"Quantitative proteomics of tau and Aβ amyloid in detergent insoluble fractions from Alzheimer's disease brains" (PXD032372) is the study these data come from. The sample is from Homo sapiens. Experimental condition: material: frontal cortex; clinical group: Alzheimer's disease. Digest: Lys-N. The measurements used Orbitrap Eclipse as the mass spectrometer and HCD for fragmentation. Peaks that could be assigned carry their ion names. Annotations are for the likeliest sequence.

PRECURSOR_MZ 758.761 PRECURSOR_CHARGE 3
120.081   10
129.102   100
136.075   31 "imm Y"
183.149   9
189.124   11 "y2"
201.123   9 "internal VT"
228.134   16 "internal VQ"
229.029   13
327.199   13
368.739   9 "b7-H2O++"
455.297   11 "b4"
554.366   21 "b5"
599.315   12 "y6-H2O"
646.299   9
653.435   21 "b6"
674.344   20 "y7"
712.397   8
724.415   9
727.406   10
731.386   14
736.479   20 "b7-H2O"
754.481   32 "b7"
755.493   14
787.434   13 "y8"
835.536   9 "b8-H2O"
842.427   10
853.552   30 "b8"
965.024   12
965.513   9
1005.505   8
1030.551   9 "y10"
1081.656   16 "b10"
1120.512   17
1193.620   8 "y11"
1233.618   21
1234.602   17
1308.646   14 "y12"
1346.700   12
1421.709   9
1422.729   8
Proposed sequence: KVQVVVTVLDYDKIGKNDAIG (99%)
Share of listed intensity explained: 48%; Bonds covered: 11 of 20; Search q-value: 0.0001; From protein: Synaptotagmin-1 (SYT1, P21579); Taxon: Homo sapiens; Observed mass: 2273.261 Da; Stretches of unproven order: K1-V4, D12-K13, G15-A19, I20-G21